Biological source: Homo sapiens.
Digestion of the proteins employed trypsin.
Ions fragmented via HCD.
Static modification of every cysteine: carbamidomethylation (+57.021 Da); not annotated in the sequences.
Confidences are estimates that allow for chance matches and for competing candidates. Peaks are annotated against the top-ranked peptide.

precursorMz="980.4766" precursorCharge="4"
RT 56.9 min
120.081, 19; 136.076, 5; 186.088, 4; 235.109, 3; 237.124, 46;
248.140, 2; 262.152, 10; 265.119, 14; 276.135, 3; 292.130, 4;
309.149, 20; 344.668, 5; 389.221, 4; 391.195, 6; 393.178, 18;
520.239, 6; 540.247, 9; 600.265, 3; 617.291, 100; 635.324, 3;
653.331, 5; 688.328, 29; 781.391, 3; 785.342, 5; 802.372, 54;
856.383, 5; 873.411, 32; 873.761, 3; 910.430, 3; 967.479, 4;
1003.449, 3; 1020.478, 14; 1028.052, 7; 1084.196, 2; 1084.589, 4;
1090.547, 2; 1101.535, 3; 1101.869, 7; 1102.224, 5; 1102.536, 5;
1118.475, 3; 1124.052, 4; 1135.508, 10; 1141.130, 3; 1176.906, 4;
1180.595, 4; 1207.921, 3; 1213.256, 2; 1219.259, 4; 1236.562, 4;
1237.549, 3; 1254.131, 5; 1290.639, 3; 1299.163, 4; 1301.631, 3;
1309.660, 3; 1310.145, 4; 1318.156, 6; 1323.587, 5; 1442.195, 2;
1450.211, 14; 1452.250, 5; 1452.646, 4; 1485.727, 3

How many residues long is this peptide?
Number of residues: 33.

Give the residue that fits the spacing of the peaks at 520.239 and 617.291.
It works out to 97.052, which fits proline (P) (residue mass 97.053).

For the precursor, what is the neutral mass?
Neutral mass = 4 × (m/z − 1.00728) = 3917.877 Da.

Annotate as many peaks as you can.
120.081,Imm-F
136.076,Imm-Y
186.088,int. AN
237.124,a2
248.140,int. QF-CO
262.152,y2
265.119,b2
276.135,int. QF
292.130,int. YQ
309.149,y5 2+
344.668,y6 2+
389.221,int. QFL
391.195,y3
393.178,b3
520.239,y4
540.247,b4
600.265,y5-NH3
617.291,y5
635.324,b5-H2O
653.331,b5
688.328,y6
781.391,b6
785.342,y7-NH3
802.372,y7
856.383,y8-NH3
873.411,y8
910.430,b7
1003.449,y9-NH3
1020.478,y9
1101.535,b28 3+
1101.869,b28 3+ isotope
1118.475,y10-NH3
1135.508,y10
1176.906,b30 3+
1236.562,y11
1323.587,y12
1450.211,b24 2+
1485.727,b12

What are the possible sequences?
TYQFLQEYLDAIKKFYQTSVESTDFANAPEESR
ID confidence: firm, 99%

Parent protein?
Serpin B4 (SERPINB4, P48594), residues 112 to 144.